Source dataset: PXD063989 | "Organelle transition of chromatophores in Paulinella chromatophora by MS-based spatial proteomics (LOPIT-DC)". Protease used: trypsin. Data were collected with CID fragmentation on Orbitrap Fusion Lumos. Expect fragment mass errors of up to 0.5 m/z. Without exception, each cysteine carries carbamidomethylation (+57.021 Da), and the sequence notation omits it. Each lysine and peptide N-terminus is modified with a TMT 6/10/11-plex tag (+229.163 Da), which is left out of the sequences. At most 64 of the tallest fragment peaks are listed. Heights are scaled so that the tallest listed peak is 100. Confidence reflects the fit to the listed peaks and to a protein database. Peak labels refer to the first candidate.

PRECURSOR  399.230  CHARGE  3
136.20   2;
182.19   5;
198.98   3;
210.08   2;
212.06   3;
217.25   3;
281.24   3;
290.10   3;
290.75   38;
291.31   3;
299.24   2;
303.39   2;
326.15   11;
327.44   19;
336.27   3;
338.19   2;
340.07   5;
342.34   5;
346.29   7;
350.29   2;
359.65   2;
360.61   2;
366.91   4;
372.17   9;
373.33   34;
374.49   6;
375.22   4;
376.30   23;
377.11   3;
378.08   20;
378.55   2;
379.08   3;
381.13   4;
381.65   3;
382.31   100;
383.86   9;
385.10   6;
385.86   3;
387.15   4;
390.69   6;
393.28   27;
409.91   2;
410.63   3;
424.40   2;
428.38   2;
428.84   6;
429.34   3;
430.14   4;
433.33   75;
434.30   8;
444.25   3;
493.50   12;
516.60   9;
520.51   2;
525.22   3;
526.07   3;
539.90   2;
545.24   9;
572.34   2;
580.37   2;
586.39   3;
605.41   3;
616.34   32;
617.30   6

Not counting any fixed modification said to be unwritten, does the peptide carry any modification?
Yes. To be listed: oxidation on M5.

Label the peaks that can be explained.
376.30 [y1], 433.33 [y2], 580.37 [y3], 290.75 [y3^2], 326.15 [y4^2], 383.86 [y5^2], 545.24 [b3], 616.34 [b4], 382.31 [b5^2], 373.33 [b5-18^2], 393.28 [p-18^3], 377.11 [y1 iso1], 434.30 [y2 iso1], 617.30 [b4 iso1]

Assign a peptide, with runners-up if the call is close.
LSDAM(+15.99)GK, 0.95

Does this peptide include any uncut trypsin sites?
The peptide contains none.

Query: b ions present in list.
b3, b4 and b5.

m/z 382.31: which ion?
m/z 382.31 corresponds to b5^2, i.e. the first 5 residues (LSDAM), charge 2+.